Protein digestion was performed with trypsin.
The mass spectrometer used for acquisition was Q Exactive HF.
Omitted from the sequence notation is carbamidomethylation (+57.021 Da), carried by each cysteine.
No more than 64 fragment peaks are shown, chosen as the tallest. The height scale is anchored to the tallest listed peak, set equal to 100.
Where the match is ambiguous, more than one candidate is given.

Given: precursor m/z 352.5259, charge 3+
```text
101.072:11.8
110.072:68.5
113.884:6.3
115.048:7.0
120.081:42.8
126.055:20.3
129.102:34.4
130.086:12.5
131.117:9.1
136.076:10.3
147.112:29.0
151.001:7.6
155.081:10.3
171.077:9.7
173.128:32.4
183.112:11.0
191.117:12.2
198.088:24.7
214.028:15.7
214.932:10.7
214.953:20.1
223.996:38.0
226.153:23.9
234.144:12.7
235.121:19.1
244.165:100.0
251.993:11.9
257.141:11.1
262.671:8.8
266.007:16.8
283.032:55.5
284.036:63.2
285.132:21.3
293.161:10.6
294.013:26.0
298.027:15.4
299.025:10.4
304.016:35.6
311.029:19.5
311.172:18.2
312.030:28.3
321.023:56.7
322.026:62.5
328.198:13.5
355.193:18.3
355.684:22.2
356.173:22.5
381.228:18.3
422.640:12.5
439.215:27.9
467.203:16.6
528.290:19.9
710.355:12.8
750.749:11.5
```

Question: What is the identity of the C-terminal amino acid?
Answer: Lysine, symbol K.

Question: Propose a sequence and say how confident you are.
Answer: QSIQAFHPK
Estimated probability: 98%
Could also be: none

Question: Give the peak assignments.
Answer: 101.07 = a1; 110.07 = immonium H; 120.08 = immonium F; 129.10 = y1-H2O; 130.09 = y1-NH3; 147.11 = y1; 191.12 = y3(2+); 198.09 = b2-H2O; 226.15 = y2-H2O; 244.17 = y2; 311.17 = b3-H2O; 355.68 = y6-NH3(2+); 356.17 = int AFH; 381.23 = y3; 528.29 = y4; 710.36 = y6-NH3

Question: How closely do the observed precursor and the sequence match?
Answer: Theory gives m/z 352.5259; the error is then -0.1 ppm.

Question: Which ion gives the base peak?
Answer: m/z 244.165: y2, the last 2 residues (PK), charge 1+.

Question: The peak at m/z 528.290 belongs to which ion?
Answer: m/z 528.290 is assigned as y4, that is, the last 4 residues (FHPK), charge 1+.